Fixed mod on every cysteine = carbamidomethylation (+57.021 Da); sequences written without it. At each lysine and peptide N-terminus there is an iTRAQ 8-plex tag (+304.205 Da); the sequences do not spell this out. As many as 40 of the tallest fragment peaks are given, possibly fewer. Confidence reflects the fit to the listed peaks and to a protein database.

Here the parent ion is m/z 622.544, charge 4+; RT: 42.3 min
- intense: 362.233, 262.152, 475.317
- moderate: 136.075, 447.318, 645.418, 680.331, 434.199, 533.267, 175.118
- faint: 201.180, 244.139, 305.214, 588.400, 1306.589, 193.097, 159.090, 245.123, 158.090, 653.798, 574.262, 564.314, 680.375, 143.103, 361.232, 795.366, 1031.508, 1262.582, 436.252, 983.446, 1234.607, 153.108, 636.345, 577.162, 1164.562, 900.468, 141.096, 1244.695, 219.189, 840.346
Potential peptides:
#1 GILGYTEDDVVSTDFVGDSR with a calcium ion in place of two protons (+37.947 Da); the site is not settled, probability 90%
Precursor neutral mass: 2486.147 Da
Matched peaks: 175.118: y1; 262.152: y2; 434.199: y4; 533.267: y5; 680.331: y6; 795.366: y7; 983.446: y9; 840.346: y15++; 362.233: b1; 475.317: b2; 588.400: b3; 645.418: b4; 1306.589: b9; 158.090: y1-NH3; 244.139: y2-H2O; 245.123: y2-NH3; 1164.562: y11-NH3; 447.318: a2; 136.075: imm. Y; 305.214: cleaved tag

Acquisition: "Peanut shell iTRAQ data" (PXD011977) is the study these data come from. Sample origin: Arachis hypogaea. The sample: run type: fraction series; material: shell; extract: high-pH reversed-phase peptide fraction; itraq channels: mixed treatment conditions. Peptides were generated by digestion with trypsin. Mass spectrometer: TripleTOF 5600.